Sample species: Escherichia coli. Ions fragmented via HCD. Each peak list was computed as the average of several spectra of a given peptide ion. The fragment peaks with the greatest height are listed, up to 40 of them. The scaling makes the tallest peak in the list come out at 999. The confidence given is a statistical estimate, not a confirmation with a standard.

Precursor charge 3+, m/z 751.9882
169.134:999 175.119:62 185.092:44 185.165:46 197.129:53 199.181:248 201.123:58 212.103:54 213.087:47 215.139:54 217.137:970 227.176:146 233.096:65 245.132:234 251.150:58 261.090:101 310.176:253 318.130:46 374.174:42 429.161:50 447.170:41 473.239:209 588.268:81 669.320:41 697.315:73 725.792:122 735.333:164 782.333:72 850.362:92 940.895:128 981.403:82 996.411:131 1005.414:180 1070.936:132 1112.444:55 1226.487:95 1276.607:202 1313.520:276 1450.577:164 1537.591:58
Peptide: IMETTDLHSNMMDFDYYK - 99%
Chemical formula: C98H144N22O33S3
Calculated monoisotopic mass: 2252.9428 Da
Share of listed intensity explained: 63%
Backbone bonds with an ion: 14 of 17
From protein: 2',3'-cyclic-nucleotide 2'-phosphodiesterase/3'-nucleotidase (cpdB, P08331)
Taxon: Escherichia coli
Stretches of unproven order: T4-D6, Y17-K18
Matched peaks:
ion	m/z
a2	217.137
y10	1313.520
y2	310.176
b2	245.132
y3	473.239
y16(2+)	1005.414
y11	1450.577
y5	735.333
y17(2+)	1070.936
y16-H2O(2+)	996.411
y15(2+)	940.895
y11(2+)	725.792
int ME	261.090
y9	1226.487
y6	850.362
y7	981.403
y4	588.268
y12(2+)	782.333
int ME-CO	233.096
int LH	251.150
y8	1112.444
int TTD	318.130
b3	374.174
int ETTD	447.170